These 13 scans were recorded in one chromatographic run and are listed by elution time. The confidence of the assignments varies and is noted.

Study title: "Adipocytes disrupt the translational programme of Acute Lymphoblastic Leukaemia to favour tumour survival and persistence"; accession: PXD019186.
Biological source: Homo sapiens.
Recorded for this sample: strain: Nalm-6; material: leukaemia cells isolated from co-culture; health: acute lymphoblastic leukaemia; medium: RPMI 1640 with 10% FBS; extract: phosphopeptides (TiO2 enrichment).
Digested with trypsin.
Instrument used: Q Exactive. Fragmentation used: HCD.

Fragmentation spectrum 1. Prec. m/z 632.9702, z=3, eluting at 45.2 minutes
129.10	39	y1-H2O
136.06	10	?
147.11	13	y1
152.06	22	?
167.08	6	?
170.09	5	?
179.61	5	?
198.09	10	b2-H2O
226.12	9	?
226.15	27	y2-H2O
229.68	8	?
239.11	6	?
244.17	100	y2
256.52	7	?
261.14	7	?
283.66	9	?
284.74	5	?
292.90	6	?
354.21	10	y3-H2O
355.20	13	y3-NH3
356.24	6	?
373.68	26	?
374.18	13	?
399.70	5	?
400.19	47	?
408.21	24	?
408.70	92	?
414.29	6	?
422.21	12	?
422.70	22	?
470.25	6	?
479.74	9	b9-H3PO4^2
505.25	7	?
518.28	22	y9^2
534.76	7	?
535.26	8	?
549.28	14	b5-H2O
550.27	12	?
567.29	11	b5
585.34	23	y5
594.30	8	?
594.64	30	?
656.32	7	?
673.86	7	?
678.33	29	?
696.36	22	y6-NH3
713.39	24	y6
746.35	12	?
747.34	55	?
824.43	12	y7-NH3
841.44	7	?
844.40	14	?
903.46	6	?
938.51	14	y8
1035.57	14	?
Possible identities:
1. QSLTHQS[Phospho]PPQQNVQPK, probability 0.95
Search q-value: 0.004; Neutral mass: 1895.889 Da; Peptide ends: one end was not made by the enzyme; Residues whose order the peaks leave open: Q1-H5, Q6-S7, P9-Q10, N12-Q14

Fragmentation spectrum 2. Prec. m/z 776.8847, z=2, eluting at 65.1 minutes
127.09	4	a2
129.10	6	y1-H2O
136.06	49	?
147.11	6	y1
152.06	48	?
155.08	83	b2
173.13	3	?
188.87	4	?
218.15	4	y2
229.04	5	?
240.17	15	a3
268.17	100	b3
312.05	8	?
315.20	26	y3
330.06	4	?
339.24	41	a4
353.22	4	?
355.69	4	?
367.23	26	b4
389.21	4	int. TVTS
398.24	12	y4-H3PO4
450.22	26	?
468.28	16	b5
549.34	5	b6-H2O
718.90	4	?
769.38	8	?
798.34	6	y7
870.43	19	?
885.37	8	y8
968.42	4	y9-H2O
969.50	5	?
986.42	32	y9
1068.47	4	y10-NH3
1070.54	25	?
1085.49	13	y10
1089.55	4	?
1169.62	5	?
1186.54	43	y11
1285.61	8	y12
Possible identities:
1. PGLVTVTSSQST[Phospho]PAK, probability 0.80
2. PGLVTVTSSQS[Phospho]TPAK, probability 0.15
3. PGLVTVTSS[Phospho]QSTPAK, probability 0.05
Same sequence; the site is what is uncertain.
Neutral mass: 1551.755 Da

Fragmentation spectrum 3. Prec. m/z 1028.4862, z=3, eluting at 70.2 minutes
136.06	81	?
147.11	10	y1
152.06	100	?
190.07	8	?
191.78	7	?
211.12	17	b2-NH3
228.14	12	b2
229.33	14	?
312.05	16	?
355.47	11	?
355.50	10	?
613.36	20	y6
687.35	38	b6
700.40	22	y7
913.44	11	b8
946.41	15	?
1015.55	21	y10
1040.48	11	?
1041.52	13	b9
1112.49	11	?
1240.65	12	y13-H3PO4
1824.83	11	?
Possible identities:
1. ARPSQFPEQSSSAQQNGS[Phospho]VSDISPVQAAK with an M+2 precursor, probability 0.40
2. ARPSQFPEQSS[Phospho]SAQQNGSVSDISPVQAAK with an M+2 precursor, probability 0.15
3. ARPSQFPEQS[Phospho]SSAQQNGSVSDISPVQAAK with an M+2 precursor, probability 0.15
4. ARPSQFPEQSSS[Phospho]AQQNGSVSDISPVQAAK with an M+2 precursor, probability 0.15
Same sequence; the site is what is uncertain.
Neutral mass: 3082.437 Da (M+2 peak)

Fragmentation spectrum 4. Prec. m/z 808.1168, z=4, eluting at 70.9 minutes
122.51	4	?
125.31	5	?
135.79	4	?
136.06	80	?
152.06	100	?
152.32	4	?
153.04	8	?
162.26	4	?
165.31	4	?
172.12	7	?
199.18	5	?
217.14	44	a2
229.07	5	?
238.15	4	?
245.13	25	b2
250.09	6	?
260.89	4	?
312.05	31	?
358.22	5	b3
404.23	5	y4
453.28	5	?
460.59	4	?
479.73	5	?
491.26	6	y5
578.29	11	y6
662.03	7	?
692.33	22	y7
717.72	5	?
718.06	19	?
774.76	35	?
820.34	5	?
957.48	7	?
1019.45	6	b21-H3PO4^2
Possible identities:
1. MLLAAGS[Phospho]AASGNNHRDDDTASVTSLNSSATGR with an M+2 precursor, probability 0.15
2. MLLAAGSAASGNNHRDDDTAS[Phospho]VTSLNSSATGR with an M+2 precursor, probability 0.10
3. MLLAAGSAAS[Phospho]GNNHRDDDTASVTSLNSSATGR with an M+2 precursor, probability 0.10
4. MLLAAGSAASGNNHRDDDTASVTS[Phospho]LNSSATGR with an M+2 precursor, probability 0.10
Same sequence; the site is what is uncertain.
Neutral mass: 3228.438 Da (M+2 peak)

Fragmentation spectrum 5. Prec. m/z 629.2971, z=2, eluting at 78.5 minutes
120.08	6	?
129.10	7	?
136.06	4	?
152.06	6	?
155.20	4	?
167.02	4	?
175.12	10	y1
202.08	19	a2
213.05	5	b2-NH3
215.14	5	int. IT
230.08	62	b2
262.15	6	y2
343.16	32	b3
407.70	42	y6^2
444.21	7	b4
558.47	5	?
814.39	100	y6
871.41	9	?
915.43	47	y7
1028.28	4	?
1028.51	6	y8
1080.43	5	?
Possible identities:
1. NDITPY[Phospho]LVSR, probability 0.99
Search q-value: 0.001; Neutral mass: 1256.580 Da; Peptide ends: one end was not made by the enzyme; Residues whose order the peaks leave open: N1-D2, P5-V8

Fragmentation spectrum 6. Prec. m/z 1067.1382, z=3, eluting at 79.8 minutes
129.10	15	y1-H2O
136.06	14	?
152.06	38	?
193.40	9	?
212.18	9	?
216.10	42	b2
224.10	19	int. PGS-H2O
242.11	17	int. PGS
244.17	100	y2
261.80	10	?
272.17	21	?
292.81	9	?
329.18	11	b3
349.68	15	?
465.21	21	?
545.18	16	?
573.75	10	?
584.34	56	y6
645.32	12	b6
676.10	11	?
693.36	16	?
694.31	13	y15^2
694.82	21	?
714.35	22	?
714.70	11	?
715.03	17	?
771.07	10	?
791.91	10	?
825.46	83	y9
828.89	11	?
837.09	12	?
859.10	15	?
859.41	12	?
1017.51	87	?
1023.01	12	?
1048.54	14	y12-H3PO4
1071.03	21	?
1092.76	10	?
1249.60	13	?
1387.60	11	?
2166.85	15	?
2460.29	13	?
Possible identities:
1. TNLTSQSSTTNLPGS[Phospho]PGSPGSPGS[Phospho]PGSPGSVPK with an M+2 precursor, probability 0.25
2. TNLTSQSSTTNLPGSPGS[Phospho]PGSPGS[Phospho]PGSPGSVPK with an M+2 precursor, probability 0.20
3. TNLTSQSSTTNLPGSPGSPGS[Phospho]PGS[Phospho]PGSPGSVPK with an M+2 precursor, probability 0.10
4. TNLTS[Phospho]QSSTTNLPGSPGSPGSPGS[Phospho]PGSPGSVPK with an M+2 precursor, probability 0.05
Same sequence; the site is what is uncertain.
Neutral mass: 3198.393 Da (M+2 peak)

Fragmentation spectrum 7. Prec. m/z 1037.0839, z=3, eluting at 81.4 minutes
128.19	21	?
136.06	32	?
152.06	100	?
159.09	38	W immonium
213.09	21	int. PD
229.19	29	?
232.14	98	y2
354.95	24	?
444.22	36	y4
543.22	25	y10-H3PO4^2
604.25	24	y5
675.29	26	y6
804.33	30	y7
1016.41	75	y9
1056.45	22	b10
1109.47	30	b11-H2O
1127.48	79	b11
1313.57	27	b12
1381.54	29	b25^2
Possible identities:
1. ENATGHVESMAWTTPDPTS[Phospho]PDEAC[Carbamidomethyl]PDGR with an M+1 precursor, probability 0.80
2. ENATGHVESMAWTT[Phospho]PDPTSPDEAC[Carbamidomethyl]PDGR with an M+1 precursor, probability 0.05
Same sequence; the site is what is uncertain.
Neutral mass: 3108.230 Da (M+1 peak)

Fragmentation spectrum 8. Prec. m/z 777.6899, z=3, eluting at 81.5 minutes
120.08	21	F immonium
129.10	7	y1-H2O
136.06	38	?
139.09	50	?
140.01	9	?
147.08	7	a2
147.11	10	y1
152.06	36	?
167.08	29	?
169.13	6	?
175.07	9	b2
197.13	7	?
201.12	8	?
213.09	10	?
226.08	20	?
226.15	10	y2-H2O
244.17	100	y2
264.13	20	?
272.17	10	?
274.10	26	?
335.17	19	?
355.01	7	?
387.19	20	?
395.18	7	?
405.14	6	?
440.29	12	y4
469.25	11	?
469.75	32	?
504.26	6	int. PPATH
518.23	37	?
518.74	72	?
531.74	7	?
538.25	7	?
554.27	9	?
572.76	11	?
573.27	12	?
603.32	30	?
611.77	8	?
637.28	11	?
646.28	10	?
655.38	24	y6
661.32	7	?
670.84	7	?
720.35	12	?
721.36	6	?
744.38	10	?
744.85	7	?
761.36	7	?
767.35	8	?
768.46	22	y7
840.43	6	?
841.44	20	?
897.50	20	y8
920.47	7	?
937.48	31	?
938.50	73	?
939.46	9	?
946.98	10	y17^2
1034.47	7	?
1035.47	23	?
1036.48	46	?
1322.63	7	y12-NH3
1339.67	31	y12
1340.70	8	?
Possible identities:
1. SSS[Phospho]PPATHFPDETEITNPVPK, probability 0.70
2. SSSPPAT[Phospho]HFPDETEITNPVPK, probability 0.10
Same sequence; the site is what is uncertain.
Neutral mass: 2330.048 Da

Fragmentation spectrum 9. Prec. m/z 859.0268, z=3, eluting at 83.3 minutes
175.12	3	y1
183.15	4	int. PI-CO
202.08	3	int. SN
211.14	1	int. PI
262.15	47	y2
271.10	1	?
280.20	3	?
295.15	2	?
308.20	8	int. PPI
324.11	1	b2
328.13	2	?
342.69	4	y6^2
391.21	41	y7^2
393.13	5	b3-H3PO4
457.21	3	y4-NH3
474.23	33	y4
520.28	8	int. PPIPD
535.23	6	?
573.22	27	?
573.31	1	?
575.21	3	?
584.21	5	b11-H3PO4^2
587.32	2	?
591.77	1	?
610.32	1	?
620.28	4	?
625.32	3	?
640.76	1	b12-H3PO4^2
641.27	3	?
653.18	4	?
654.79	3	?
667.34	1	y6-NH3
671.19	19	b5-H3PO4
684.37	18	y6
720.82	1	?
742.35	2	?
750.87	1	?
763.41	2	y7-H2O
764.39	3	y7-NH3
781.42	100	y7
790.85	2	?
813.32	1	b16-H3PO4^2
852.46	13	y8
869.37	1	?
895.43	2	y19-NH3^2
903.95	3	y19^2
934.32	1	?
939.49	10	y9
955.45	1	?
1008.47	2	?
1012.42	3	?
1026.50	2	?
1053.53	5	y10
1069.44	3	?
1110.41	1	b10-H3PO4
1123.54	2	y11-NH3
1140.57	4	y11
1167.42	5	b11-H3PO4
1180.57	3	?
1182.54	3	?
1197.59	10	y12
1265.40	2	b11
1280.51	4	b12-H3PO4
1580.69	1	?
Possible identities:
1. S[Phospho]RS[Phospho]PT[Phospho]PPSSAGLGSNSAPPIPDSR, probability 0.95
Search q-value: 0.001; Neutral mass: 2574.059 Da; Residues whose order the peaks leave open: S1-R2, S3-T5, P6-G11, P19-I20, P21-D22

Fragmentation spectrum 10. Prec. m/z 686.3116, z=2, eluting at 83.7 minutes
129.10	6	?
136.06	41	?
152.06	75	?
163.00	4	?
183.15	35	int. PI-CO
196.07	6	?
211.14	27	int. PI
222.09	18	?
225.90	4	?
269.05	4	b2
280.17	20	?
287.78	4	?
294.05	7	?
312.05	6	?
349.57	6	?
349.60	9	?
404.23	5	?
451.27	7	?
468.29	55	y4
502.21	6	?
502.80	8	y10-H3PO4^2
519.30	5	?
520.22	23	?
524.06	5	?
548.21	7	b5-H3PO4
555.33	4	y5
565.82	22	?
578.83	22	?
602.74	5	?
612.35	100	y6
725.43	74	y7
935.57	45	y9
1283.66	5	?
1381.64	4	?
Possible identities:
1. S[Phospho]TS[Phospho]PIIGSPPVR with an M+1 precursor, probability 0.70
2. ST[Phospho]S[Phospho]PIIGSPPVR with an M+1 precursor, probability 0.25
Same sequence; the site is what is uncertain.
Neutral mass: 1370.609 Da (M+1 peak)

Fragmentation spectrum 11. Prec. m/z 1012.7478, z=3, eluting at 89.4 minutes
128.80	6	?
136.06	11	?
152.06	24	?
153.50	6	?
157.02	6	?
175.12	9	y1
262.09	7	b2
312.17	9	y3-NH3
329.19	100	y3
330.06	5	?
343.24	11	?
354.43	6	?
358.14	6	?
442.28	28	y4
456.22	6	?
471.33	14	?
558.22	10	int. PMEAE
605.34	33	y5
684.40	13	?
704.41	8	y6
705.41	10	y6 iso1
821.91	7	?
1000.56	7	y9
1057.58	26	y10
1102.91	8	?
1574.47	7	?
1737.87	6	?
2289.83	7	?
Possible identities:
1. TC[Carbamidomethyl]ETGEPMEAESGDTS[Phospho]SEGPAQVYLPGR with an M+1 precursor, probability 0.20
2. TC[Carbamidomethyl]ETGEPMEAESGDTSS[Phospho]EGPAQVYLPGR with an M+1 precursor, probability 0.20
3. TC[Carbamidomethyl]ETGEPMEAES[Phospho]GDTSSEGPAQVYLPGR with an M+1 precursor, probability 0.15
4. TC[Carbamidomethyl]ET[Phospho]GEPMEAESGDTSSEGPAQVYLPGR with an M+1 precursor, probability 0.15
Same sequence; the site is what is uncertain.
Neutral mass: 3035.222 Da (M+1 peak)

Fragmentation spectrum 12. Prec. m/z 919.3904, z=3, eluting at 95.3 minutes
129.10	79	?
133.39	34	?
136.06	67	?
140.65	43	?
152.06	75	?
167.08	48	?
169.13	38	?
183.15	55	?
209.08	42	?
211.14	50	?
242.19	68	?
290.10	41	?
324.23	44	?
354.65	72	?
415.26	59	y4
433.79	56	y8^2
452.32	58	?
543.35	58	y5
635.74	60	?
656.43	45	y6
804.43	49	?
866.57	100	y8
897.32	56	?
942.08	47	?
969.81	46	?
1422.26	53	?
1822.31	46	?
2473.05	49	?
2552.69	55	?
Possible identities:
1. S[Phospho]KDEEEDEESDDADDTPILKPVSL, probability 0.40
2. SKDEEEDEES[Phospho]DDADDTPILKPVSL, probability 0.10
3. SKDEEEDEESDDADDT[Phospho]PILKPVSL, probability 0.10
Same sequence; the site is what is uncertain.
Neutral mass: 2755.149 Da

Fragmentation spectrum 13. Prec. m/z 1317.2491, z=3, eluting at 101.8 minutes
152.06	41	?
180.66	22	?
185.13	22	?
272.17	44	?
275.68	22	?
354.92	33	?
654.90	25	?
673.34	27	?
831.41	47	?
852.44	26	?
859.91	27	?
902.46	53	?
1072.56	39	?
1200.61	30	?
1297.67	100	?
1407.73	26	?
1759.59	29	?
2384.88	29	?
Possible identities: unidentified
Neutral mass: 3948.725 Da